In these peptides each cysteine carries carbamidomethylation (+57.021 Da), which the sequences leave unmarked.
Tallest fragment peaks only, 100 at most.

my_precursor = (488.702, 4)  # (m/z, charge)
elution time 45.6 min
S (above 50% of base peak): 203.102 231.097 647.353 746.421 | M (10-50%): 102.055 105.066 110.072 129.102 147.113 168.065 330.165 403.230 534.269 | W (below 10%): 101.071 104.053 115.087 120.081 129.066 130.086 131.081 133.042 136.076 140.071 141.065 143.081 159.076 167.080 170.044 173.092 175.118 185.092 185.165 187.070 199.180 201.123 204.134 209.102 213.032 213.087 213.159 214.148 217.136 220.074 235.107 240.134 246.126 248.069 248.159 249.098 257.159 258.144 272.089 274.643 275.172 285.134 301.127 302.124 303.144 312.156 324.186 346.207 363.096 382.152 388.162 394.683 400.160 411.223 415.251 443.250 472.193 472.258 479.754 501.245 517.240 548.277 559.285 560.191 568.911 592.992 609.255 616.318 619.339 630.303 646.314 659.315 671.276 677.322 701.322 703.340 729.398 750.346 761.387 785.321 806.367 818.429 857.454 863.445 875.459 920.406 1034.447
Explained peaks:
- y1 +K, 147.113
- y2 +T, 248.159
- y3 +Y, 411.223
- y4 +H, 548.277
- y4^2, 274.643
- y5 +E, 677.322
- y6 +E, 806.367
- y7 +N, 920.406
- y8 +N, 1034.447
- y14^3, 568.911
- b2 +SC, 248.069
- b3 +D, 363.096
- y1-18, 129.102
- y1-17, 130.086
- y5-18, 659.315
- y6-18^2, 394.683
- y10-17^2, 609.255
- a2, 220.074
- imm(E), 102.055
- imm(H), 110.072
- imm(F), 120.081
- imm(C(cam)), 133.042
- imm(Y), 136.076
What it could be:
  SCDFHAAENNEEHYTK: 99%
Modified residues: only the fixed ones
Monoisotopic mass: 1950.7803 Da
Share of listed intensity explained: 18%
Bonds covered: 10 of 15
Order taken from the database: S1-C2, F4-E8

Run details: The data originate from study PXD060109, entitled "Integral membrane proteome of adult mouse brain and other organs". The sample under study is from Mus musculus. The digest was prepared with trypsin.